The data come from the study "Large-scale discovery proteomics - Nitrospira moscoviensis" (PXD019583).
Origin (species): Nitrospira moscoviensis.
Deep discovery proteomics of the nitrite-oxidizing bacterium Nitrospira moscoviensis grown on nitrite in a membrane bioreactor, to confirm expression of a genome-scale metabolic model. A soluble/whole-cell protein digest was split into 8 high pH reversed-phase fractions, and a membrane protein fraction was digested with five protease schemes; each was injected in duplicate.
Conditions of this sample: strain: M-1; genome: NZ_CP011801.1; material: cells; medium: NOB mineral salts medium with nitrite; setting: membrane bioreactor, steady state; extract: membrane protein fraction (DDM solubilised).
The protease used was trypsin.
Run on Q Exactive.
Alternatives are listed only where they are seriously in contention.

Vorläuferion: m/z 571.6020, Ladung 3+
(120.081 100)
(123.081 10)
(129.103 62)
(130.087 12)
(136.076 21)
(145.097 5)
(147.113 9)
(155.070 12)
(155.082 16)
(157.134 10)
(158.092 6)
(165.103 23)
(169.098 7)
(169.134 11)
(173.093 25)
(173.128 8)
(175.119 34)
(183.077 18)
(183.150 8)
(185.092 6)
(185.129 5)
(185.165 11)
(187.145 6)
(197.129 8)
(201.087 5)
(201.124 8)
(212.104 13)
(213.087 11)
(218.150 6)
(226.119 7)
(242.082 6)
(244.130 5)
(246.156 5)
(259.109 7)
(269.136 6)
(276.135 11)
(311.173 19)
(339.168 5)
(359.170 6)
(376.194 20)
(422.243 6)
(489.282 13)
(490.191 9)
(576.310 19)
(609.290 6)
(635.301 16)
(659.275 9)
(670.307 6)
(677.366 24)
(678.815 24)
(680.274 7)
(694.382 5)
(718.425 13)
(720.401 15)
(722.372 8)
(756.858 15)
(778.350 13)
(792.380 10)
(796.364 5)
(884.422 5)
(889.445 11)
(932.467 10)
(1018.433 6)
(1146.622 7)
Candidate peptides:
1. EAGVSPNFPDTSLSNR with a sodium ion in place of a proton (+21.982 Da) (unlocalised) | highly likely
From protein: Peptidoglycan-associated protein (pal, A0A0K2GHI3); Position in protein: 67-82; Neutral mass: 1711.784 Da
Fragment ions: 175.119 is y1; 376.194 is y3; 489.282 is y4; 576.310 is y5; 677.366 is y6; 635.301 is y11++; 678.815 is y12++; 756.858 is y14++; 792.380 is y15++; 201.087 is b2; 158.092 is y1-NH3; 359.170 is y3-NH3; 796.364 is y7-H2O; 670.307 is y12-NH3++; 183.077 is b2-H2O; 339.168 is b4-H2O; 1018.433 is b10-H2O; 173.093 is a2; 173.128 is int SL-CO; 185.092 is int SP; 201.124 is int SL; 212.104 is int PN; 226.119 is int GVS-H2O; 244.130 is int GVS; 120.081 is imm F